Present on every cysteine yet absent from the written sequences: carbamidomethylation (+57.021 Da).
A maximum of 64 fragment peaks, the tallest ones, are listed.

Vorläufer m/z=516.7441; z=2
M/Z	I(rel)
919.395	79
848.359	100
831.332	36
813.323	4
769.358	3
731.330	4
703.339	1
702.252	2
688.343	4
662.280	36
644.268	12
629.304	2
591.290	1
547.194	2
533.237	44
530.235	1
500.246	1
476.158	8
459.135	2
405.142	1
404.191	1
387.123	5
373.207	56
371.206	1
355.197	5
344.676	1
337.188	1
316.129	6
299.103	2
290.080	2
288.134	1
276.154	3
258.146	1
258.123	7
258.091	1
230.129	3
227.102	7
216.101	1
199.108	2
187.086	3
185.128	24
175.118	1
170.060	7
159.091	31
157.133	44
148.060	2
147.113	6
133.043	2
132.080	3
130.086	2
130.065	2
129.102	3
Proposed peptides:
- IAWECPEK (prob. 99%)
Elemental formula: C46H69N11O14S
Precursor error: -0.9 ppm
Bonds covered: 7 of 7
Precursor neutral mass: 1031.474 Da
Interpreted peaks:
147.11: y1
276.15: y2
373.21: y3
533.24: y4
662.28: y5
848.36: y6
919.40: y7
185.13: b2
371.21: b3
500.25: b4
129.10: y1-H2O
130.09: y1-NH3
258.15: y2-H2O
355.20: y3-H2O
644.27: y5-H2O
831.33: y6-NH3
157.13: a2
199.11: internal PE-CO
227.10: internal PE
230.13: internal AW-CO
258.09: internal CP
258.12: internal AW
288.13: internal WE-CO
290.08: internal EC
316.13: internal WE
476.16: internal WEC
547.19: internal AWEC
133.04: immonium C(cam)
159.09: immonium W

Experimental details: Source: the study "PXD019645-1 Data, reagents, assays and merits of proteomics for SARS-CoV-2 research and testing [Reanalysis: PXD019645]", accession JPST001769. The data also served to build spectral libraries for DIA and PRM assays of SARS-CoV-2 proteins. Proteins were subjected to digestion with trypsin. MS used: Orbitrap Fusion Lumos.